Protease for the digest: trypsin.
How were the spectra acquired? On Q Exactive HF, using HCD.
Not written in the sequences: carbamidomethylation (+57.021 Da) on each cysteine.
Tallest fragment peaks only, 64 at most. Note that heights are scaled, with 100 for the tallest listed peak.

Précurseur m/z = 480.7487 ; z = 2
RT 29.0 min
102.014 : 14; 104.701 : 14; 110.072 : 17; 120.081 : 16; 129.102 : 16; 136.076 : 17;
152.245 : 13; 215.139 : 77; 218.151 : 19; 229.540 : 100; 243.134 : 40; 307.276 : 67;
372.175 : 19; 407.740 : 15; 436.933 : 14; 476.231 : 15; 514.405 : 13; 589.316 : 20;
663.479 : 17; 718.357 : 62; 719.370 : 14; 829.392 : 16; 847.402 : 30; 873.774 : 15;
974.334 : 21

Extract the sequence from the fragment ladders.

The precursor ion (m/z 480.7487, charge 2+) has a neutral mass of 959.483 Da.

From a start of water plus a proton (19.018), the y ions read from the C-terminal end:
y2 218.151: +199.133 = a gap that fits A + K (order open)
y4 476.231: +258.080 = maybe E + E
y5 589.316: +113.085 = L/I
y6 718.357: +129.041 = E
y7 847.402: +129.045 = E
MH+ - last y ion: 113.09 = L/I

b series from the N-terminal end, starting value H+ (1.007):
b2 243.134: +242.127 = a gap that fits E + L/I, or K + N (order open)
b3 372.175: +129.041 = E

Reading, N- to C-terminus: LEEL(258.080 Da)(199.133 Da) (unresolved stretches are given as masses). Leu and Ile weigh the same, so both are written L.

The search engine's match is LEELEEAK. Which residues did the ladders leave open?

Gap 258.080 -> EE (258.085)
Gap 199.133 -> AK (199.132)
Total: 959.481 Da calculated, 959.483 Da from the precursor.

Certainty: 0.99
Peak labels: 215.139 [a2] | 718.357 [y6] | 243.134 [b2] | 847.402 [y7] | 589.316 [y5] | 372.175 [b3] | 218.151 [y2] | 129.102 [y1-H2O] | 829.392 [y7-H2O] | 476.231 [y4]